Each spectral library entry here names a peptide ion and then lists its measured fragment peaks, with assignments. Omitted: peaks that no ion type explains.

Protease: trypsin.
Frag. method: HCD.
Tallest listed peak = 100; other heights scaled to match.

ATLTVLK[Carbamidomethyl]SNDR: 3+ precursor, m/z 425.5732
112.087 12 imm(R-NH3)
145.097 82 a2
155.082 18 b2-H2O
173.092 41 b2
175.119 100 y1
338.672 27 y5(2+)
386.212 10 y6-H2O(2+)
395.214 32 y6(2+)
404.189 12 y3
444.748 10 y7(2+)
491.220 88 y4
495.272 16 y8(2+)
676.338 72 y5
789.421 91 y6
888.491 28 y7
989.535 16 y8
Confidence: 90%

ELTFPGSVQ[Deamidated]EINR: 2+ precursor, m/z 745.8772
112.087 7 imm(R-NH3)
120.081 95 imm(F)
127.086 16 PG-CO internal
155.081 35 PG internal
158.092 8 y1-NH3
175.119 49 y1
215.139 91 a2
221.128 31 TF-CO internal
224.102 11 PGS-H2O internal
225.123 72 b2-H2O
242.113 21 PGS internal
243.133 44 b2
249.123 8 TF internal
272.135 10 y2-NH3
326.170 45 b3-H2O
341.182 7 PGSV internal
344.180 15 b3
402.245 13 y3
500.757 11 y9(2+)
531.288 11 y4
660.333 13 y5
759.405 8 y6
846.432 10 y7
903.454 28 y8
982.496 9 y9-H2O
983.485 9 y9-NH3
1000.506 100 y9
1147.572 10 y10
1248.622 7 y11
Confidence: 99%